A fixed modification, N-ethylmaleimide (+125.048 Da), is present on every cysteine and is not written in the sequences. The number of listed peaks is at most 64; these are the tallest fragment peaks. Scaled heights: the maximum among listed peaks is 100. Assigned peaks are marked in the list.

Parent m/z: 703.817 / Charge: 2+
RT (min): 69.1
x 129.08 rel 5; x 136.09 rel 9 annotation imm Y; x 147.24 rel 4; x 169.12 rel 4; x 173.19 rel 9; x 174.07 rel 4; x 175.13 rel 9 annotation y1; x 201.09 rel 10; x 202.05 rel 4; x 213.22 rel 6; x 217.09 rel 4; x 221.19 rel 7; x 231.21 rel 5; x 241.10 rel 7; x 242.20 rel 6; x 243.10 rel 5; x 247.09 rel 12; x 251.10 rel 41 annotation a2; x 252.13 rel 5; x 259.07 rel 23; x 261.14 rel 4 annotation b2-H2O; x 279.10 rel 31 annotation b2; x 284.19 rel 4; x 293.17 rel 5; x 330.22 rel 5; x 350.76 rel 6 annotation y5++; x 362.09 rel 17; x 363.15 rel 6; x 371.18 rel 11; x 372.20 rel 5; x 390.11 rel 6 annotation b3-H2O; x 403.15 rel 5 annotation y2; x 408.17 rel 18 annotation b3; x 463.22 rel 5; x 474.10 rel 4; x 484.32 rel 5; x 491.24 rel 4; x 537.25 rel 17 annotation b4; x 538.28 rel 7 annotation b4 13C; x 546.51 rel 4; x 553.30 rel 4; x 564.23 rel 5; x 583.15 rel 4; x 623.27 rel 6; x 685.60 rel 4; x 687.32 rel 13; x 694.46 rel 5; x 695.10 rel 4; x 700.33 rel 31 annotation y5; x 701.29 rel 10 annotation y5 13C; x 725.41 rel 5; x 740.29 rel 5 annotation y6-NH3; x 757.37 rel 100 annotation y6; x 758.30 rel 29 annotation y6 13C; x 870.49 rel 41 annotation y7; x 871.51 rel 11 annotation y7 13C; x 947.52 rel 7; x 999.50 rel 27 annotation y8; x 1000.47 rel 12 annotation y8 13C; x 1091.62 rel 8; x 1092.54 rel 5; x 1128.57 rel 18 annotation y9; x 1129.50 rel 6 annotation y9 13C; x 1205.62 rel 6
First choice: DYEEIGPSICR [99%]
Molecular formula: C60H91N15O22S
Matched intensity: 62%
Bonds covered: 7 of 10
Observed mass: 1405.619 Da

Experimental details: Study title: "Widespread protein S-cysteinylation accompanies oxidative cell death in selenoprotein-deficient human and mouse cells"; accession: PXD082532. Species in the dataset: Homo sapiens and Mus musculus. Recorded for this sample: extract: in-gel tryptic digest. The digest was prepared with trypsin. Peptides were fragmented with HCD and the spectra were recorded on Orbitrap Fusion Lumos. Expect fragment mass errors of up to 0.5 m/z.